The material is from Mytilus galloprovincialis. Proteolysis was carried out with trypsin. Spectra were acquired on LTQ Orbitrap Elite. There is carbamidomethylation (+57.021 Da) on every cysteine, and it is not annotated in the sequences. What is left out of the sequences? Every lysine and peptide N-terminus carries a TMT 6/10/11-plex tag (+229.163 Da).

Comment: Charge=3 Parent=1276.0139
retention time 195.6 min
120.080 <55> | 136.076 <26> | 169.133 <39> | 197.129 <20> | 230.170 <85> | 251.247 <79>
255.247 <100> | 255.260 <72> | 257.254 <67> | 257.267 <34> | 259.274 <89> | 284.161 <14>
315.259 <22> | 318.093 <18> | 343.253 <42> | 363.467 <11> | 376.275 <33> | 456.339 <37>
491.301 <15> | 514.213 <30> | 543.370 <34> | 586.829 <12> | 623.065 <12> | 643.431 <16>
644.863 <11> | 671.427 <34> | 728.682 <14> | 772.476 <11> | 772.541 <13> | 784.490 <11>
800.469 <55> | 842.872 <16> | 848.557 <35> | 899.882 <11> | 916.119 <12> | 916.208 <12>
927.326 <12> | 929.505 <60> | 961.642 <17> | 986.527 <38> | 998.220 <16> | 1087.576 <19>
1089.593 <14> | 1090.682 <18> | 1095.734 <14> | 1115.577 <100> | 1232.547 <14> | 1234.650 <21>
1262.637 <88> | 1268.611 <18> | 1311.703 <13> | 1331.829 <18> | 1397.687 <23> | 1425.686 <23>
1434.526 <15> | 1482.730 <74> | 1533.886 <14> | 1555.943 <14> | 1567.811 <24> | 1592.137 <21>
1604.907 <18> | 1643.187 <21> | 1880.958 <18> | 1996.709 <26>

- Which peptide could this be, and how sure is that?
  LLSQEEGEFYGIPVSDDLASDIQEIKDK
Chance of being right: 0.99

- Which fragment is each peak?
  * 120.080 = imm(F)
* 136.076 = imm(Y)
* 169.133 = PV-CO internal
* 197.129 = PV internal
* 230.170 = intact tag
* 284.161 = PVS internal
* 315.259 = a(1)
* 318.093 = SDD internal
* 343.253 = b(1)
* 376.275 = y(1)
* 456.339 = b(2)
* 491.301 = y(2)
* 514.213 = PVSDD internal
* 543.370 = b(3)
* 643.431 = a(4)
* 671.427 = b(4)
* 772.476 = a(5)
* 800.469 = b(5)
* 848.557 = y(3)
* 929.505 = b(6)
* 961.642 = y(4)
* 986.527 = b(7)
* 1087.576 = a(8)
* 1090.682 = y(5)
* 1115.577 = b(8)
* 1234.650 = a(9)
* 1262.637 = b(9)
* 1331.829 = y(7)
* 1482.730 = b(11)
* 1533.886 = y(9)
* 1604.907 = y(10)

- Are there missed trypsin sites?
  1 skipped, after K26.

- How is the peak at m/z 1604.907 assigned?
  The m/z 1604.907 peak is y(10), meaning the last 10 residues (ASDIQEIKDK), charge 1+.

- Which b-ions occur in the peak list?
  b1, b2, b3, b4, b5, b6, b7, b8, b9 and b11.